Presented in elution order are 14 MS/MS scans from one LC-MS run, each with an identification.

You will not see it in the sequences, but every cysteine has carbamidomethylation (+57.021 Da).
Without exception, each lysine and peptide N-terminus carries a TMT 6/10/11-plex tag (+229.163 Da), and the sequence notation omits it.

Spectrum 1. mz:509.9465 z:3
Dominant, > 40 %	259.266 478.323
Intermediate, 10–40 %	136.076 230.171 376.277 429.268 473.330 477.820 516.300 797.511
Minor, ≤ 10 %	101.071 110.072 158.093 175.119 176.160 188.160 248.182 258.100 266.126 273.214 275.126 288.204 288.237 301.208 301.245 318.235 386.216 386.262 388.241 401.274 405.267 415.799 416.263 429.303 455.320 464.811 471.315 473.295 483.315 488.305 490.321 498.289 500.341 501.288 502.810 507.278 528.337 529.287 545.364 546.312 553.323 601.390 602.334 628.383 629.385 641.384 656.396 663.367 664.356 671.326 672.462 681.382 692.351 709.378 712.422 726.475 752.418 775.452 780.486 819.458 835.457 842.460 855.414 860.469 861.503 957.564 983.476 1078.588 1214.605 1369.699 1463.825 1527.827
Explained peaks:
mz,ion
175.119,y1 +R
388.241,y3 +GR
546.312,y5 +GT
709.378,y6 +Y
301.208,b1 +A
429.268,b2 +Q
528.337,b3 +V
656.396,b4 +Q
819.458,b5 +Y
158.093,y1-NH3
529.287,y5-NH3
692.351,y6-NH3
855.414,y7-NH3
983.476,y8-NH3
273.214,a1
401.274,a2
500.341,a3
1527.827,p
101.071,Imm-Q
136.076,Imm-Y
230.171,whole tag
Match: AQVQYYGTGRR (confidence 0.99)
Chemical formula: C64[13C]4H107N20[15N]O19
Monoisotopic mass: 1526.8157 Da
Bond coverage: 8 of 10
Residues the ladder does not order: G7-T8, G9-R10

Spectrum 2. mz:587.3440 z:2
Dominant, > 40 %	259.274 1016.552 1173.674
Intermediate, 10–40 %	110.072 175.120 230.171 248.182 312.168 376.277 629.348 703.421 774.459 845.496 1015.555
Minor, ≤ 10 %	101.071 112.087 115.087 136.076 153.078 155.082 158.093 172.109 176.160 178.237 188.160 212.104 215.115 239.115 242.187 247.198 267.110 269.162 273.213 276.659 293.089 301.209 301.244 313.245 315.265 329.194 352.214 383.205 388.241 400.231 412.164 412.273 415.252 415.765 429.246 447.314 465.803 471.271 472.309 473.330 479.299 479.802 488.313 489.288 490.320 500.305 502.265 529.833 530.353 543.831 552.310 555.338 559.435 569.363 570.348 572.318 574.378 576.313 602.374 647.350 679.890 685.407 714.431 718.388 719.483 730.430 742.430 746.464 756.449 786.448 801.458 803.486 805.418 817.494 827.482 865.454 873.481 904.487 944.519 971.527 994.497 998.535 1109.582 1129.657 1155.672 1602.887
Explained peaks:
mz,ion
175.120,y1 +R
329.194,y3 +PG
400.231,y4 +A
471.271,y5 +A
572.318,y6 +T
685.407,y7 +I
786.448,y8 +T
873.481,y9 +S
301.209,b1 +A
388.241,b2 +S
489.288,b3 +T
602.374,b4 +I
703.421,b5 +T
774.459,b6 +A
845.496,b7 +A
158.093,y1-NH3
215.115,y2-NH3
312.168,y3-NH3
383.205,y4-NH3
756.449,b6-H2O
827.482,b7-H2O
273.213,a1
574.378,a4
746.464,a6
112.087,Imm-R-NH3
230.171,whole tag
Match: ASTITAAPGR (confidence 0.99)
Chemical formula: C47[13C]4H89N14[15N]O16
Monoisotopic mass: 1172.6716 Da
Bond coverage: 8 of 9
Residues the ladder does not order: P8-G9

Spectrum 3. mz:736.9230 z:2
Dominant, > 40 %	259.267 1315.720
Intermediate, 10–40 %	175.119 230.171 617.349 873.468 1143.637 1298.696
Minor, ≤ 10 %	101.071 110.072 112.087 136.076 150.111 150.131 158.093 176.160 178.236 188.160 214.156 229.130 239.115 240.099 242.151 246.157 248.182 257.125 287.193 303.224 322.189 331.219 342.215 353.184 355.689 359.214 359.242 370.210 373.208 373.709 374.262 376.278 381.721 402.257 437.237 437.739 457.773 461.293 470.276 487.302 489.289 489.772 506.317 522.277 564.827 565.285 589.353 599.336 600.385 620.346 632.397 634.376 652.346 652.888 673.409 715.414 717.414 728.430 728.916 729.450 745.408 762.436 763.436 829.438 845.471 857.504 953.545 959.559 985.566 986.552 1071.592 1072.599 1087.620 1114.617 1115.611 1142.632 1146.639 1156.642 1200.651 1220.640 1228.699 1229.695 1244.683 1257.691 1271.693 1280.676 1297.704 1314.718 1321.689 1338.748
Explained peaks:
mz,ion
175.119,y1 +R
246.157,y2 +A
359.242,y3 +L
487.302,y4 +Q
600.385,y5 +I
1071.592,y9
1142.632,y10 +A
331.219,b1 +T
402.257,b2 +A
489.289,b3 +S
617.349,b4 +Q
745.408,b5 +Q
873.468,b6 +Q
986.552,b7 +I
1114.617,b8 +Q
158.093,y1-NH3
229.130,y2-NH3
342.215,y3-NH3
470.276,y4-NH3
599.336,b4-H2O
303.224,a1
374.262,a2
461.293,a3
589.353,a4
717.414,a5
845.471,a6
370.210,internal QQI
101.071,Imm-Q
112.087,Imm-R-NH3
230.171,whole tag
Match: TASQQQIQLAR (confidence 0.99)
Chemical formula: C59[13C]4H110N19[15N]O20
Monoisotopic mass: 1471.8310 Da
Bond coverage: 10 of 10
Residues the ladder does not order: none

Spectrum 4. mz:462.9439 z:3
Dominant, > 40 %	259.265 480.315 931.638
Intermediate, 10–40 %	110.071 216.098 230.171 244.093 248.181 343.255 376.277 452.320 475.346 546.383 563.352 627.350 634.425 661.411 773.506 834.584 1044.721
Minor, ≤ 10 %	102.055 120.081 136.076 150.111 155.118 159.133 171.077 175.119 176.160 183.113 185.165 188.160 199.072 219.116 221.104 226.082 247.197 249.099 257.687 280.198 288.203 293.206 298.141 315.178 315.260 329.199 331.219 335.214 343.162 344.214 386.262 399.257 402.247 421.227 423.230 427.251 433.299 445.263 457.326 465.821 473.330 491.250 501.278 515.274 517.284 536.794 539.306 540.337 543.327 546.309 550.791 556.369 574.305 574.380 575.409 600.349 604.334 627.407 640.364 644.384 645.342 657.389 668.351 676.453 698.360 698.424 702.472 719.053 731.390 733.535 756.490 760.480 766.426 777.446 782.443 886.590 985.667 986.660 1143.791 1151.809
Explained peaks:
mz,ion
376.277,y1 +K
475.346,y2 +V
546.383,y3 +A
661.411,y4 +D
760.480,y5 +V
343.255,b1 +I
480.315,b2 +H
627.350,b3 +M(+15.99)
421.227,b5^2+ +VD
644.384,y4-NH3
563.352,b3-CH4SO
777.446,b5-CH4SO
315.260,a1
452.320,a2
110.071,Imm-H
230.171,whole tag
Match: IHM(+15.99)VDAVK (confidence 0.99)
Chemical formula: C56[13C]8H109N13[15N]2O16S
Monoisotopic mass: 1385.8107 Da
Bond coverage: 7 of 7
Residues the ladder does not order: none

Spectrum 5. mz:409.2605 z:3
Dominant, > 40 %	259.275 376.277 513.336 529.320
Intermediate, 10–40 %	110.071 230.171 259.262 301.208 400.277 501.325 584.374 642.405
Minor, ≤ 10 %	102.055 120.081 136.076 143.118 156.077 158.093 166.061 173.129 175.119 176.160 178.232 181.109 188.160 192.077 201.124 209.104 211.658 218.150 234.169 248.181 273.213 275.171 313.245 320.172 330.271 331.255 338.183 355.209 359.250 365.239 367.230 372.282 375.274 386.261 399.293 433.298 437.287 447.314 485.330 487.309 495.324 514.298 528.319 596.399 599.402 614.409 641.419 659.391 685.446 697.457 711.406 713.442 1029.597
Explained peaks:
mz,ion
376.277,y1 +K
513.336,y2 +H
584.374,y3 +A
697.457,y4 +I
301.208,b1 +A
400.277,b2 +V
529.320,b3 +E
642.405,b4 +I
713.442,b5 +A
359.250,y1-NH3
495.324,y2-H2O
273.213,a1
372.282,a2
501.325,a3
614.409,a4
685.446,a5
181.109,internal AH-CO
209.104,internal AH
102.055,Imm-E
110.071,Imm-H
230.171,whole tag
Match: AVEIAHK (confidence 0.99)
Chemical formula: C50[13C]8H98N12[15N]2O14
Monoisotopic mass: 1224.7596 Da
Bond coverage: 6 of 6
Residues the ladder does not order: none

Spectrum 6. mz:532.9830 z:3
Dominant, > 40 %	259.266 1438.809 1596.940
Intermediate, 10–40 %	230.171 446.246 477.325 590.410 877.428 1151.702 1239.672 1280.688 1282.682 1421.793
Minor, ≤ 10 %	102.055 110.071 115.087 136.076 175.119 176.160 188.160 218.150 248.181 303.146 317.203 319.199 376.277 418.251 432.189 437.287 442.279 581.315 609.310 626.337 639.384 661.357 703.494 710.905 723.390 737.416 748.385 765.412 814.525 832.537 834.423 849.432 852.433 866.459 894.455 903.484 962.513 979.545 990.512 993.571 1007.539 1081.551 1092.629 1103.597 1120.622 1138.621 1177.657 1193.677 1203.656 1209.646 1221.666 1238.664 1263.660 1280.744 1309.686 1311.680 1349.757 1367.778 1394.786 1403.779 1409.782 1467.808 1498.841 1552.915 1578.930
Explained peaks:
mz,ion
376.277,y1 +K
477.325,y2 +T
590.410,y3 +I
703.494,y4 +I
832.537,y5 +E
1151.702,y7 +YR
1280.744,y8 +E
317.203,b1 +S
446.246,b2 +E
609.310,b3 +Y
765.412,b4 +R
894.455,b5 +E
1007.539,b6 +I
1120.622,b7 +I
1221.666,b8 +T
814.525,y5-H2O
748.385,b4-NH3
877.428,b5-NH3
990.512,b6-NH3
1103.597,b7-NH3
1203.656,b8-H2O
418.251,a2
581.315,a3
737.416,a4
866.459,a5
979.545,a6
1092.629,a7
1193.677,a8
1596.940,p
102.055,Imm-E
136.076,Imm-Y
230.171,whole tag
Match: SEYREIITK (confidence 0.99)
Chemical formula: C66[13C]8H123N15[15N]2O21
Monoisotopic mass: 1595.9289 Da
Bond coverage: 8 of 8
Residues the ladder does not order: none

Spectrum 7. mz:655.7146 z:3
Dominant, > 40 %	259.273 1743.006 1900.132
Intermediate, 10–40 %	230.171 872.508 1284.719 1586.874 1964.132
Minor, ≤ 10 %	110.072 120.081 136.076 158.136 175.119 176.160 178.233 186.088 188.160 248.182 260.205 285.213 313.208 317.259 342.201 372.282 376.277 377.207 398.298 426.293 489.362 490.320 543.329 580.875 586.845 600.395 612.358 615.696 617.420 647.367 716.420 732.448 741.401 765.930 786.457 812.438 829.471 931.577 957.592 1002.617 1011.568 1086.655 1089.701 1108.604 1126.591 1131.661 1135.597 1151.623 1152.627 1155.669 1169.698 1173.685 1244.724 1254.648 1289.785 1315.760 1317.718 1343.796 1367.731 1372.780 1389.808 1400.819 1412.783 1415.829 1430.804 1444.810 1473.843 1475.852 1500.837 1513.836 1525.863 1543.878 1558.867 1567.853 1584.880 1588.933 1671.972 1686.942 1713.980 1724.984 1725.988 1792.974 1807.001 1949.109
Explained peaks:
mz,ion
376.277,y1 +K
489.362,y2 +L
617.420,y3 +Q
732.448,y4 +D
1089.701,y5 +K
580.875,y6^2+ +A
1289.785,y7 +E
1475.852,y9 +GE
1588.933,y10 +I
377.207,b1 +M(+15.99)
600.395,y3-NH3
1400.819,y8-H2O
786.457,y10-NH3^2+
426.293,b2-CH4SO
612.358,b4-CH4SO
741.401,b5-CH4SO
812.438,b6-CH4SO
1169.698,b7-CH4SO
1284.719,b8-CH4SO
1412.783,b9-CH4SO
1525.863,b10-CH4SO
230.171,whole tag
Match: M(+15.99)IGEEAKDQLK (confidence 0.90)
Chemical formula: C77[13C]12H152N17[15N]3O26S
Monoisotopic mass: 1964.1221 Da
Bond coverage: 9 of 10
Residues the ladder does not order: G3-E4

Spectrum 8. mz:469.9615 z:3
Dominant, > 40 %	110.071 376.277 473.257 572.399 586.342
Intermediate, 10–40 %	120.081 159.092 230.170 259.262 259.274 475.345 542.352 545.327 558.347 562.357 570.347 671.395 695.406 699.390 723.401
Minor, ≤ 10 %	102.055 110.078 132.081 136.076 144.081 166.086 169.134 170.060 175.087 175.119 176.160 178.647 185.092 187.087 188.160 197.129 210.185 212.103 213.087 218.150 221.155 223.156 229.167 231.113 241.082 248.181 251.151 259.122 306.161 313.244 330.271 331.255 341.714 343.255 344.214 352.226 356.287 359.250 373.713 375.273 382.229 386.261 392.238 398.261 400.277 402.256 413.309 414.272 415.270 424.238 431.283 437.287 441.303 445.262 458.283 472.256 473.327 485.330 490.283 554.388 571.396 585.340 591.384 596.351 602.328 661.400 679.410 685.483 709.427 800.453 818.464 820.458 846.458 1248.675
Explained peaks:
mz,ion
376.277,y1 +K
475.345,y2 +V
572.399,y3 +P
685.483,y4 +I
344.214,b1 +N
473.257,b2 +E
586.342,b3 +L
723.401,b4 +H
359.250,y1-NH3
554.388,y3-H2O
445.262,a2
558.347,a3
695.406,a4
169.134,internal PV-CO
197.129,internal PV
223.156,internal LH-CO
251.151,internal LH
102.055,Imm-E
110.071,Imm-H
230.170,whole tag
Match: NELHIPVK (confidence 0.99)
Chemical formula: C59[13C]8H112N14[15N]2O16
Monoisotopic mass: 1406.8651 Da
Bond coverage: 7 of 7
Residues the ladder does not order: none

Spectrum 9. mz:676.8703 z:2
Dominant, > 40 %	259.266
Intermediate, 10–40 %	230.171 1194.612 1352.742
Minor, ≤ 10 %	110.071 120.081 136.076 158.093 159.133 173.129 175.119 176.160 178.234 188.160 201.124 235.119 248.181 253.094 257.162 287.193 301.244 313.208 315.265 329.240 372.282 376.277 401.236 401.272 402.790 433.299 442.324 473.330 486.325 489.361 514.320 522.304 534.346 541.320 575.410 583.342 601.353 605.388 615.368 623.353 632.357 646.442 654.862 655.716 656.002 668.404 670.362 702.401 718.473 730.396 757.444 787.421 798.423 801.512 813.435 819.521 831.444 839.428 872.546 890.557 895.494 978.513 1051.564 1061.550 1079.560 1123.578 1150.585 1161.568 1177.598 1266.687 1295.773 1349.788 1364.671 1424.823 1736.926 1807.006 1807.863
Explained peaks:
mz,ion
175.119,y1 +R
522.304,y4 +FTV
623.353,y5 +T
839.428,y7 +SE
287.193,b1 +G
401.236,b3 +GG
514.320,b4 +I
601.353,b5 +S
730.396,b6 +E
831.444,b7 +T
978.513,b8 +F
1079.560,b9 +T
158.093,y1-NH3
257.162,y2-NH3
583.342,b5-H2O
813.435,b7-H2O
1061.550,b9-H2O
486.325,a4
702.401,a6
1051.564,a9
1352.742,p
120.081,Imm-F
230.171,whole tag
Match: GGGISETFTVR (confidence 0.90)
Chemical formula: C56[13C]4H98N15[15N]O19
Monoisotopic mass: 1351.7299 Da
Bond coverage: 9 of 10
Residues the ladder does not order: none

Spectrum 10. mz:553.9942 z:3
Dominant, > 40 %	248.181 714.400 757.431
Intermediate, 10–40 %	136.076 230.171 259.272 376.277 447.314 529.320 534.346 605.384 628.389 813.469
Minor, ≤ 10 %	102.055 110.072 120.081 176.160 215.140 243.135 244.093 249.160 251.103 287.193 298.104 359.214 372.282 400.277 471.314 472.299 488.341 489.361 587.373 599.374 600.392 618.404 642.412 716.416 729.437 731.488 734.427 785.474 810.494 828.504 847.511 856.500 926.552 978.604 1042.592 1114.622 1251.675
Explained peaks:
mz,ion
376.277,y1 +K
447.314,y2 +A
534.346,y3 +S
605.384,y4 +A
734.427,y5 +E
847.511,y6 +L
287.193,b1 +G
400.277,b2 +I
471.314,b3 +A
599.374,b4 +Q
714.400,b5 +D
813.469,b6 +V
926.552,b7 +L
587.373,y4-H2O
716.416,y5-H2O
372.282,a2
785.474,a6
102.055,Imm-E
230.171,whole tag
Match: GIAQDVLEASAK (confidence 0.99)
Chemical formula: C67[13C]8H128N16[15N]2O23
Monoisotopic mass: 1658.9609 Da
Bond coverage: 11 of 11
Residues the ladder does not order: none

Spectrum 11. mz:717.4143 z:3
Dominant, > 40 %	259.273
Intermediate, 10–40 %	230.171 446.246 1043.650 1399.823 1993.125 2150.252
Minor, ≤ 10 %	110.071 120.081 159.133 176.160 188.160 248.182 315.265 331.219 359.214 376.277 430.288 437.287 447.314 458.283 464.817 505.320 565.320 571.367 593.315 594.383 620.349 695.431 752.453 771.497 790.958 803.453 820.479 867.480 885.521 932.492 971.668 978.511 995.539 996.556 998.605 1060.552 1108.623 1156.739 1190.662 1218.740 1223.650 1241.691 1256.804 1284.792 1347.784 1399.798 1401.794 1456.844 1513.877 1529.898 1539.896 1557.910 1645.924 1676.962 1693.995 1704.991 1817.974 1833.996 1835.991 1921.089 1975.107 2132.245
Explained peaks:
mz,ion
376.277,y1 +K
505.320,y2 +E
620.349,y3 +D
1218.740,y6 +QLK
1347.784,y7 +E
1704.991,y10 +FPI
331.219,b1 +T
446.246,b2 +D
593.315,b3 +F
803.453,b5 +PI
932.492,b6 +E
1060.552,b7 +Q
1645.924,b10 +LKD
1513.877,b9-NH3
565.320,a3
120.081,Imm-F
230.171,whole tag
Match: TDFPIEQLKDEK (confidence 0.90)
Chemical formula: C89[13C]12H163N18[15N]3O29
Monoisotopic mass: 2149.2239 Da
Bond coverage: 9 of 11
Residues the ladder does not order: P4-I5, L8-K9

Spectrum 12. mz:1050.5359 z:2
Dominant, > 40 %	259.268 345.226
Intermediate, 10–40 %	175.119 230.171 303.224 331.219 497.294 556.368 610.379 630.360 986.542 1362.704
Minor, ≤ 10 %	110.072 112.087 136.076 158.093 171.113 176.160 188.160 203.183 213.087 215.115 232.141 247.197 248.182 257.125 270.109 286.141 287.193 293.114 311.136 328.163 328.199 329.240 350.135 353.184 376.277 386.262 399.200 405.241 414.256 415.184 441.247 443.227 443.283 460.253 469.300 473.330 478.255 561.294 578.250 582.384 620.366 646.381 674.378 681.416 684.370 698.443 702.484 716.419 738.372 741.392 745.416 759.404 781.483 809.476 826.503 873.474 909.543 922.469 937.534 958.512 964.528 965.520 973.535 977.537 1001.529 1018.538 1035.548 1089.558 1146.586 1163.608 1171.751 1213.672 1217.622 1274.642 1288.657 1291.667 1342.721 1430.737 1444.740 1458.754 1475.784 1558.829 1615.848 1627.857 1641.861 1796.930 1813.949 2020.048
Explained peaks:
mz,ion
175.119,y1 +R
232.141,y2 +G
345.226,y3 +L
460.253,y4 +D
630.360,y6 +GI
759.404,y7 +E
922.469,y8 +Y
1035.548,y9 +L
1163.608,y10 +Q
1291.667,y11 +Q
1362.704,y12 +A
1475.784,y13 +I
331.219,b1 +T
478.255,b2 +M(+15.99)
738.372,b4 +M(+15.99)I
158.093,y1-NH3
215.115,y2-NH3
328.199,y3-NH3
443.227,y4-NH3
741.392,y7-H2O
1146.586,y10-NH3
1274.642,y11-NH3
1458.754,y13-NH3
1558.829,y14-CH4SO
414.256,b2-CH4SO
561.294,b3-CH4SO
674.378,b4-CH4SO
745.416,b5-CH4SO
873.474,b6-CH4SO
1001.529,b7-CH4SO
303.224,a1
1018.538,p-CH4SO^2+
286.141,internal GID
328.163,internal AQQ
350.135,internal YEG
415.184,internal EGID
441.247,internal IAQQ
112.087,Imm-R-NH3
136.076,Imm-Y
230.171,whole tag
Match: TM(+15.99)M(+15.99)IAQQLYEGIDLGR (confidence 0.99)
Chemical formula: C87[13C]4H151N22[15N]O29S2
Monoisotopic mass: 2099.0594 Da
Bond coverage: 14 of 15
Residues the ladder does not order: G11-I12

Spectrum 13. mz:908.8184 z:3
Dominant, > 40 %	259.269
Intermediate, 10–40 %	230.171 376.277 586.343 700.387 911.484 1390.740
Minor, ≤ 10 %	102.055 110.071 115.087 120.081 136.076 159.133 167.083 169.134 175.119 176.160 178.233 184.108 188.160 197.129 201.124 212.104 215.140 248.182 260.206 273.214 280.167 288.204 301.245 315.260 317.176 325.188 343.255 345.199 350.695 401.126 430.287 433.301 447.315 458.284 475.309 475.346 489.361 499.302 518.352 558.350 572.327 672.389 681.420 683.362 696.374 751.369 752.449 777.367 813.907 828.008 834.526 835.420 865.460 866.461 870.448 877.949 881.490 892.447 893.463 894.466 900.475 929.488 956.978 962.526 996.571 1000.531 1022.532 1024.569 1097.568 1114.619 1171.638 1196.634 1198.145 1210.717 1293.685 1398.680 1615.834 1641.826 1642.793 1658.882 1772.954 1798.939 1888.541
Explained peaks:
mz,ion
175.119,y1 +R
288.204,y2 +L
499.302,y4 +PN
345.199,b1 +D
458.284,b2 +I
586.343,b3 +Q
700.387,b4 +N
911.484,b6 +PN
1024.569,b7 +I
1171.638,b8 +F
752.449,y7-CH4SO
881.490,y8-CH4SO
1097.568,y10-CH4SO
1196.634,y11-CH4SO
1293.685,y12-CH4SO
1390.740,y13-CH4SO
683.362,b4-NH3
430.287,a2
558.350,a3
672.389,a4
996.571,a7
325.188,internal PNI
102.055,Imm-E
120.081,Imm-F
230.171,whole tag
Match: DIQNPNIFVPPVTDEGM(+15.99)IPNLR (confidence 0.90)
Chemical formula: C118[13C]4H195N30[15N]O37S
Monoisotopic mass: 2723.4155 Da
Bond coverage: 10 of 21
Residues the ladder does not order: P5-N6, V9-I18, P19-N20

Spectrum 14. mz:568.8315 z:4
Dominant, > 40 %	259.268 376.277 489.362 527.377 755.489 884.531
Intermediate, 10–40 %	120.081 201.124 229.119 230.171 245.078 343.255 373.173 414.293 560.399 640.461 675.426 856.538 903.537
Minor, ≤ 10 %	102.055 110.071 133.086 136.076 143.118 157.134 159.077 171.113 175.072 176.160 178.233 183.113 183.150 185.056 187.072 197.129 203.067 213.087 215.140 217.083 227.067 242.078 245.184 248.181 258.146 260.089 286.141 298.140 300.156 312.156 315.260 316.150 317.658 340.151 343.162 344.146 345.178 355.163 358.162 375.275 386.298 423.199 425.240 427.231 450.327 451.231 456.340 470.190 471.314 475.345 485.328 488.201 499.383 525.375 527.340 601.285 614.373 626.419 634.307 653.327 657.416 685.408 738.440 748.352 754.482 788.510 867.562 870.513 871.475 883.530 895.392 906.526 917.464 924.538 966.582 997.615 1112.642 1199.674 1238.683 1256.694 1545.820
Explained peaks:
mz,ion
376.277,y1 +K
489.362,y2 +L
245.184,y2^2+
560.399,y3 +A
675.426,y4 +D
788.510,y5 +I
903.537,y6 +D
343.255,b1 +I
414.293,b2 +A
527.377,b3 +I
640.461,b4 +L
755.489,b5 +D
884.531,b6 +E
997.615,b7 +I
1112.642,b8 +D
1199.674,b9 +S
1256.694,b10 +G
657.416,y4-H2O
1238.683,b10-H2O
315.260,a1
386.298,a2
499.383,a3
856.538,a6
143.118,internal GL-CO
159.077,internal DA-CO
171.113,internal GL
175.072,internal DS-CO
185.056,internal DS-H2O
187.072,internal DA
201.124,internal LD-CO
203.067,internal DS
217.083,internal DE-CO
227.067,internal DE-H2O
229.119,internal LD
242.078,internal DSG-H2O
245.078,internal DE
258.146,internal SGL
260.089,internal DSG
286.141,internal GLD
298.140,internal IDS-H2O
300.156,internal IDA
316.150,internal IDS
340.151,internal LDE-H2O
344.146,internal DID
358.162,internal LDE
373.173,internal IDSG
102.055,Imm-E
230.171,whole tag
Match: IAILDEIDSGLDIDALK (confidence 0.99)
Chemical formula: C96[13C]8H176N20[15N]2O33
Monoisotopic mass: 2271.2979 Da
Bond coverage: 16 of 16
Residues the ladder does not order: none

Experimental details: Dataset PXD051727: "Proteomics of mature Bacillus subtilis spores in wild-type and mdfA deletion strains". Organism of origin: Bacillus subtilis PY79. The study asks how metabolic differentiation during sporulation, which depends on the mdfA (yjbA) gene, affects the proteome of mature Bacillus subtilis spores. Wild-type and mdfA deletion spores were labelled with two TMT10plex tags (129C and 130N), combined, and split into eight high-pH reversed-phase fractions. Conditions of this sample: strain: PY79; material: mature spores; extract: high pH reversed-phase peptide fraction; fraction: 4. The enzyme used for digestion was trypsin. Acquisition was done on Orbitrap Fusion.